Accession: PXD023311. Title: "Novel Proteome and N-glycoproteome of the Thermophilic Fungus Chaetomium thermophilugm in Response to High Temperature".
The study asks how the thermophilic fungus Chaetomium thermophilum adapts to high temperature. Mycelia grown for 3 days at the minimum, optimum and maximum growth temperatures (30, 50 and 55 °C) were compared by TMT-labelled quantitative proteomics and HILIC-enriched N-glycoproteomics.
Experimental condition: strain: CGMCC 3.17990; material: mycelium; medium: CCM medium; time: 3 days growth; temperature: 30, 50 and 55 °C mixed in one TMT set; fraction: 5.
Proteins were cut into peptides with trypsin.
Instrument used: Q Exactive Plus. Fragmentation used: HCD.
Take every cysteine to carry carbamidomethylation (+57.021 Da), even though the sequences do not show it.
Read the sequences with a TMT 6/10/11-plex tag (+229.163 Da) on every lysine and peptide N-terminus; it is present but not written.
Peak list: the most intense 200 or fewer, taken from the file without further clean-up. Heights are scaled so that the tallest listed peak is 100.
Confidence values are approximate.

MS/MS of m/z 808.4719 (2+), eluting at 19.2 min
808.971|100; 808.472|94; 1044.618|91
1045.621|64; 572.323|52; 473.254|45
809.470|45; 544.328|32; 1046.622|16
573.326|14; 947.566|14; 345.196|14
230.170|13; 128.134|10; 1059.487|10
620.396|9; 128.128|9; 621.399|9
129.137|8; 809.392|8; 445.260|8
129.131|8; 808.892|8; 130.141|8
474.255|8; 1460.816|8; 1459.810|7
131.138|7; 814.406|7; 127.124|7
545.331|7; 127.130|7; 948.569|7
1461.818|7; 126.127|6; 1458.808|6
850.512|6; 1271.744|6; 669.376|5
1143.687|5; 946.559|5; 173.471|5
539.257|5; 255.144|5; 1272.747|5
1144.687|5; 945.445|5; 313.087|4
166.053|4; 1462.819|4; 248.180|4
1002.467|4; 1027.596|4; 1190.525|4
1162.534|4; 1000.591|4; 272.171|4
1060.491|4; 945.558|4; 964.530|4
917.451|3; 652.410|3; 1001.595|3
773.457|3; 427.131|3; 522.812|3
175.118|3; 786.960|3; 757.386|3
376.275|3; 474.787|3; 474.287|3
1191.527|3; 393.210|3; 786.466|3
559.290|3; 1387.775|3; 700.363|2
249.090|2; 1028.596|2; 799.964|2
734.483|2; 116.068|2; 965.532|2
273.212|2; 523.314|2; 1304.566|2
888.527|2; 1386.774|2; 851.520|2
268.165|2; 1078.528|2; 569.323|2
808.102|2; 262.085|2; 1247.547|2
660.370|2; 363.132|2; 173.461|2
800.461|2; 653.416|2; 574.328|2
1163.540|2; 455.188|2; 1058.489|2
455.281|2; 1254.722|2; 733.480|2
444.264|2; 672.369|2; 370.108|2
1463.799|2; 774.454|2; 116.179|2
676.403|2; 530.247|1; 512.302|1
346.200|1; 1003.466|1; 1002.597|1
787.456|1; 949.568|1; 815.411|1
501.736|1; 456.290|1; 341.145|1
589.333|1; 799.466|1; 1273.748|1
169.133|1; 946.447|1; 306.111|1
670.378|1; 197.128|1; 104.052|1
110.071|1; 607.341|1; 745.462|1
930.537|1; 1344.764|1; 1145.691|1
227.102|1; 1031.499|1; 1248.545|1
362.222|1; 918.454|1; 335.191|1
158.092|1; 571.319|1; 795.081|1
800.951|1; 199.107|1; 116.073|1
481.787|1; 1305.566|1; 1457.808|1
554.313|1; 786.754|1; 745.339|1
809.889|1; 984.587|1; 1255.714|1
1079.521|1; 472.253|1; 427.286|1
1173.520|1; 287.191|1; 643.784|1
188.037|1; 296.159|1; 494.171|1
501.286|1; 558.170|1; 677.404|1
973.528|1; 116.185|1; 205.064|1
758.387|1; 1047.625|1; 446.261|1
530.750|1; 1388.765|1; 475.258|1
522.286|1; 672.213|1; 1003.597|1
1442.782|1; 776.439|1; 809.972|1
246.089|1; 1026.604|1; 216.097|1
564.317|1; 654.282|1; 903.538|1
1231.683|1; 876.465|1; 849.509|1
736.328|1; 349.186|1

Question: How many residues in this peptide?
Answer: 13 residues in total.

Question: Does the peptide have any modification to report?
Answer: Negative.

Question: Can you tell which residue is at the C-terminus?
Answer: Arginine (R)

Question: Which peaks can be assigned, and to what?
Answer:
ion	m/z
y1	175.118
y2	272.171
y4	456.290
y6	652.410
y8	850.512
y9	947.566
y9(2+)	474.287
y10	1044.618
y10(2+)	522.812
y11	1143.687
y12	1271.744
b1	345.196
b2	473.254
b3	572.323
b4	669.376
b7	964.530
b10	1231.683
b11	1344.764
y1-NH3	158.092
y2-NH3	255.144
y9-NH3	930.537
y10-H2O	1026.604
y10-NH3	1027.596
y12-NH3	1254.722
b3-H2O	554.313
a2	445.260
a3	544.328
parent-H2O(2+)	799.466
parent-NH3(2+)	799.964
parent(2+)	808.472
int VP-CO	169.133
int VP	197.128
int PT	199.107
int PVA	268.165
int PPT	296.159
int PPPT	393.210
int PPPTPV	589.333
cleaved tag	230.170
reporter ion	126.127
reporter ion	127.124
reporter ion	127.130
reporter ion	128.128
reporter ion	128.134
reporter ion	129.131
reporter ion	129.137
reporter ion	130.141
reporter ion	131.138
b1 isotope	346.200
a2 isotope	446.261
b2 isotope	474.255
y9(2+) isotope	474.787
b2 2nd isotope	475.258
y10(2+) isotope	523.314
a3 isotope	545.331
b3 isotope	573.326
b3 2nd isotope	574.328
y6 isotope	653.416
b4 isotope	670.378
parent-NH3(2+) isotope	800.461
parent(2+) isotope	808.971
parent(2+) 2nd isotope	809.470
parent(2+) 3rd isotope	809.972
y8 isotope	851.520
y9 isotope	948.569
y9 2nd isotope	949.568
b7 isotope	965.532
y10-NH3 isotope	1028.596
y10 isotope	1045.621
y10 2nd isotope	1046.622
y10 3rd isotope	1047.625
y11 isotope	1144.687
y11 2nd isotope	1145.691
y12-NH3 isotope	1255.714
y12 isotope	1272.747
y12 2nd isotope	1273.748

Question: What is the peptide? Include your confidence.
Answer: DQVPPPTPVALPR
Confidence: confident, 99%
Alternatives: none
Likely interfering peptide: GPAGGMGGMGGMGGM(ox)M(ox), 2+, precursor 808.83. Ions: y1 166.053, y2 313.087, y3 370.108, y4 427.131, b3 455.281, b4 512.302, y5 558.170, b5 569.323, y7 672.213, b6 700.363, b7 757.386, b8 814.406, b9 945.445, b10 1002.467, b11 1059.487, b12 1190.525, b13 1247.547, b14 1304.566